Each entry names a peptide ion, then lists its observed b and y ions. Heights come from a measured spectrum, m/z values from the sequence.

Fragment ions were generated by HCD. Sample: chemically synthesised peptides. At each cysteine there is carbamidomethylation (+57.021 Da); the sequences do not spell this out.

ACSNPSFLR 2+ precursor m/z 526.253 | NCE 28
175.119/5(y1+) 232.075/44(b2+) 288.203/4(y2+) 310.182/9(y5++) 319.107/6(b3+)
367.203/1(y6++) 433.150/4(b4+) 435.271/4(y3+) 490.735/10(y8++) 522.303/5(y4+)
619.356/80(y5+) 733.399/23(y6+) 820.431/100(y7+) 980.462/1(y8+)

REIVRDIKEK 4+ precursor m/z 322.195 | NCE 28
147.113/4(y1+) 202.629/1(y3++) 259.171/24(y4++) 276.155/9(y2+) 286.151/6(b2+)
327.706/10(b5++) 334.210/1(y8+++) 380.556/1(b9+++) 385.219/100(b6++) 394.735/1(y6++)
399.235/4(b3+) 404.250/23(y3+) 441.761/2(b7++) 444.269/2(y7++) 498.303/3(b4+)
500.811/1(y8++) 505.809/2(b8++) 517.334/1(y4+)

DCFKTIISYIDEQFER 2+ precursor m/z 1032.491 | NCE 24
175.119/18(y1+) 276.065/26(b2+) 423.133/29(b3+) 451.230/8(y3+) 551.228/16(b4+)
579.289/10(y4+) 652.276/34(b5+) 708.331/34(y5+) 765.360/56(b6+) 821.428/32(y13++)
823.358/26(y6+) 878.444/55(b7+) 894.962/23(y14++) 936.442/31(y7+) 965.476/10(b8+)
974.977/45(y15++) 1099.505/36(y8+) 1128.539/10(b9+) 1186.537/100(y9+) 1241.623/11(b10+)
1299.622/92(y10+) 1356.650/22(b11+) 1412.706/47(y11+) 1513.753/62(y12+) 1641.848/7(y13+)

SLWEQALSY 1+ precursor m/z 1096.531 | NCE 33
201.123/21(b2+) 269.113/18(y2+) 387.203/62(b3+) 516.245/57(b4+) 581.293/8(y5+)
644.304/27(b5+) 715.341/100(b6+) 828.425/18(b7+) 915.457/9(b8+)

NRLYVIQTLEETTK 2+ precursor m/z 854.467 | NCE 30
147.113/79(y1+) 248.160/77(y2+) 271.151/22(b2+) 349.208/100(y3+) 478.251/54(y4+)
494.782/34(b8++) 547.299/11(b4+) 607.293/43(y5+) 615.846/12(b10++) 646.367/49(b5+)
720.377/23(y6+) 730.891/8(b12++) 759.451/71(b6+) 821.425/33(y7+) 887.510/57(b7+)
949.484/37(y8+) 988.557/57(b8+) 1062.568/22(y9+) 1101.641/58(b9+) 1161.636/11(y10+)
1230.684/74(b10+) 1359.727/68(b11+) 1460.774/37(b12+) 1561.822/22(b13+)

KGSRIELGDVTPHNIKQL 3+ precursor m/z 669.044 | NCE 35
132.102/47(y1+) 137.081/5(b3++) 186.124/10(b2+) 260.160/16(y2+) 376.724/10(y6++)
388.255/14(y3+) 425.251/14(y7++) 478.762/64(b9++) 528.296/26(b10++) 578.820/13(b11++)
671.383/13(b6+) 695.875/13(b13++) 752.897/34(b14++) 809.439/20(b15++) 849.494/18(y7+)
873.487/13(b16++) 956.516/100(b9+) 1055.584/17(b10+) 1156.632/25(b11+)